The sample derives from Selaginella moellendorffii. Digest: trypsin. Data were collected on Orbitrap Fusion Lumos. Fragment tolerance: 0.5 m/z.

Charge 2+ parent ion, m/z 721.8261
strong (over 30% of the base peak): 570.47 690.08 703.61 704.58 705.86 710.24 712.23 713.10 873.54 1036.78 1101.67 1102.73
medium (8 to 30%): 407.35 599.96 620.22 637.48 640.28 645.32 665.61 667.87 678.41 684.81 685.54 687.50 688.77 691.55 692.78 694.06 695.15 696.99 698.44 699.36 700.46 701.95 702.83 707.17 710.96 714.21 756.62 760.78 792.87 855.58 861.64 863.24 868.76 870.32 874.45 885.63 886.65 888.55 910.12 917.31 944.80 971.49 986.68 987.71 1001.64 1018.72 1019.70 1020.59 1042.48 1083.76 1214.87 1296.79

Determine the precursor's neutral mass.
1441.638 Da, the result of (m/z minus 1.00728) times 2.

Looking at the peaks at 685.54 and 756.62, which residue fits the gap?
It works out to 71.08, which fits alanine (A) (residue mass 71.04).

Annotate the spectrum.
m/z 407.35: y3
m/z 570.47: y4
m/z 685.54: y5
m/z 687.50: b7
m/z 713.10: precursor-H2O++
m/z 756.62: y6
m/z 855.58: b9-H2O
m/z 873.54: b9
m/z 874.45: b9 M+1
m/z 885.63: y7
m/z 986.68: y8
m/z 987.71: y8 M+1
m/z 1101.67: y9
m/z 1102.73: y9 M+1
m/z 1214.87: y10
m/z 1296.79: b12

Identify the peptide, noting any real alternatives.
1. NGGLDTEADYPYK: 0.99

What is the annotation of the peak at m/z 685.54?
m/z 685.54 is y5: the last 5 residues (DYPYK), charge 1+.